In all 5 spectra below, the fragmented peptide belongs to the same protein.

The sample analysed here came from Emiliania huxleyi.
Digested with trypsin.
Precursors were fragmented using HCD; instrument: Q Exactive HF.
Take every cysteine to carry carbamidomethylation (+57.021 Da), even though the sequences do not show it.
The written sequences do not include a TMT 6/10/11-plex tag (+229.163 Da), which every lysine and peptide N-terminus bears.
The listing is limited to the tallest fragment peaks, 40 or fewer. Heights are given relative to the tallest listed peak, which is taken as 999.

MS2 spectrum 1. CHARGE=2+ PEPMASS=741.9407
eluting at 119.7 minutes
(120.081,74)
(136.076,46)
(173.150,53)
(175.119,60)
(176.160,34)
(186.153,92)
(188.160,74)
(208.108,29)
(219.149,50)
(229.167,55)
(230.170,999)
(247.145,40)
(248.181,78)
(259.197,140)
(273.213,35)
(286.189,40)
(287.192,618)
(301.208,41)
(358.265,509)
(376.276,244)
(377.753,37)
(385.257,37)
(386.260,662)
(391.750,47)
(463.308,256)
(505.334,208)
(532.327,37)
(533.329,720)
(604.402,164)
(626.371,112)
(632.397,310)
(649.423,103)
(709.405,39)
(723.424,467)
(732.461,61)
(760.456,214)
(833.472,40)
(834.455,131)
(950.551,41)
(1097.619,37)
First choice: GVFVQPYSK (0.99)
Fragment annotation: Imm-F 120.081, Imm-Y 136.076, int VF-CO 219.149, intact tag 230.170, int VF 247.145, a1 259.197, b1 287.192, a2 358.265, y1 376.276, b2 386.260, y2 463.308, a3 505.334, b3 533.329, a4 604.402, y3 626.371, b4 632.397, y4 723.424, a5 732.461, b5 760.456, y5-H2O 833.472, y5-NH3 834.455, y6 950.551, y7 1097.619

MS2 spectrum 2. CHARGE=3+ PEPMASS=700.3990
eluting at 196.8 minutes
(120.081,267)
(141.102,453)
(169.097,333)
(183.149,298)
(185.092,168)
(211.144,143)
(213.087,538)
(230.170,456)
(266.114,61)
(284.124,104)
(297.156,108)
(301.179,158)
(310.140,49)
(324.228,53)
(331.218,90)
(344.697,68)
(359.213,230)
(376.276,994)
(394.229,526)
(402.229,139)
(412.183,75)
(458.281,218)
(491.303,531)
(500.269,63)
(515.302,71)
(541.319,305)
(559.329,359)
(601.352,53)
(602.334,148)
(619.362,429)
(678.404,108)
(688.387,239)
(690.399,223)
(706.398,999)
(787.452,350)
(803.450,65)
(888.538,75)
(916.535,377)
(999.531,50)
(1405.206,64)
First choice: EVTFPILAPDPAQDK (0.99)
Fragment annotation: Imm-F 120.081, int AP-CO 141.102, int AP 169.097, int PI-CO 183.149, int PD-CO 185.092, int PI 211.144, int PD 213.087, intact tag 230.170, int APD 284.124, int PAQ 297.156, y3-H2O(2+) 301.179, int PDP 310.140, int PIL 324.228, a1 331.218, b1 359.213, y1 376.276, y5(2+) 394.229, int DPAQ 412.183, b2 458.281, y2 491.303, y7(2+) 500.269, b3-H2O 541.319, b3 559.329, y3-H2O 601.352, y3-NH3 602.334, y3 619.362, a4 678.404, b4-H2O 688.387, y4 690.399, b4 706.398, y5 787.452, b5 803.450, a6 888.538, b6 916.535, y7 999.531

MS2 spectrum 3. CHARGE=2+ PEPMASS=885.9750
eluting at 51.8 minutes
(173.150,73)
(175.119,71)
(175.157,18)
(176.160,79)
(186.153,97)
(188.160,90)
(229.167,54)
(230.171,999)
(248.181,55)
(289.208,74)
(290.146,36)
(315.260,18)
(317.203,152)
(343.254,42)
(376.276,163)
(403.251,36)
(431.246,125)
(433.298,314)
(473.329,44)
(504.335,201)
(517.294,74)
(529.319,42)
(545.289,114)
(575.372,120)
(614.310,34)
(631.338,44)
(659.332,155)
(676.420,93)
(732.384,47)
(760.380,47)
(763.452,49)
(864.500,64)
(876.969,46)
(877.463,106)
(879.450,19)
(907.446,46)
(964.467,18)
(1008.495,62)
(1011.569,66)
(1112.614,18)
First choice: SNNNTFTSTAAGK (0.99)
Fragment annotation: intact tag 230.171, a1 289.208, b1 317.203, y1 376.276, a2 403.251, b2 431.246, y2 433.298, y3 504.335, a3 517.294, b3 545.289, y4 575.372, a4 631.338, b4 659.332, y5 676.420, a5 732.384, b5 760.380, y6 763.452, y7 864.500, p-H2O(2+) 876.969, p-NH3(2+) 877.463, a6 879.450, b6 907.446, b7 1008.495, y8 1011.569, y9 1112.614

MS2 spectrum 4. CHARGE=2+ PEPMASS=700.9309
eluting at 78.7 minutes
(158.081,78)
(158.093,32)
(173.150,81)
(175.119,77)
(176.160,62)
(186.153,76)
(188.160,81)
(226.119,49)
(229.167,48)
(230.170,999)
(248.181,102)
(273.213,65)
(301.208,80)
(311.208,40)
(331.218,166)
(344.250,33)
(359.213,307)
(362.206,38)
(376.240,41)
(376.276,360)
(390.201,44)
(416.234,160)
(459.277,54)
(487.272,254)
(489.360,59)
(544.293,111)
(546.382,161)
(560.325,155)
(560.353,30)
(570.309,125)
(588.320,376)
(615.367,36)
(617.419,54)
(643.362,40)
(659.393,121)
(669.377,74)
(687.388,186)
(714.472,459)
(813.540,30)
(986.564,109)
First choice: EQTVPAGLK (0.99)
Fragment annotation: int PAG 226.119, intact tag 230.170, a1 331.218, b1 359.213, y1 376.276, a2 459.277, b2 487.272, y2 489.360, y3 546.382, a3 560.325, b3-H2O 570.309, b3 588.320, y4 617.419, a4 659.393, b4-H2O 669.377, b4 687.388, y5 714.472, y6 813.540

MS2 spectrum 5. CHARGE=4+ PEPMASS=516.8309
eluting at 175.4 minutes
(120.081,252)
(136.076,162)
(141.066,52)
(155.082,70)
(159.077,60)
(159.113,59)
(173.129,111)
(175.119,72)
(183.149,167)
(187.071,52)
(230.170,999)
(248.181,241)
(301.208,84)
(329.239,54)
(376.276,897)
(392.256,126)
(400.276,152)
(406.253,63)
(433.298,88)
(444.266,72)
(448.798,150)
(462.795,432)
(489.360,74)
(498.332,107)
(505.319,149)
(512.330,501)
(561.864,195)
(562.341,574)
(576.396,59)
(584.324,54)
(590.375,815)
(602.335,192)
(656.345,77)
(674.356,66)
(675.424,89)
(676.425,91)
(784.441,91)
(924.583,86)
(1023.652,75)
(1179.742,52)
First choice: TRPNILVVGPILGEK (0.99)
Fragment annotation: int GP 155.082, int GE-CO 159.077, int GE 187.071, intact tag 230.170, y1 376.276, b5(2+) 406.253, b6(2+) 462.795, y2 505.319, b7(2+) 512.330, b8(2+) 561.864, y3 562.341, b9(2+) 590.375, y4 675.424, b6 924.583, b7 1023.652, b9 1179.742

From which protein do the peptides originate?
Cytochrome f (petA, Q4G3D7).

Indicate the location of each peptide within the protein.
GVFVQPYSK (127-135), TRPNILVVGPILGEK (136-150), EVTFPILAPDPAQDK (153-167), SNNNTFTSTAAGK (194-206), EQTVPAGLK (231-239).

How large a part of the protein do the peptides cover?
Of 312 residues, they cover 61 (20%).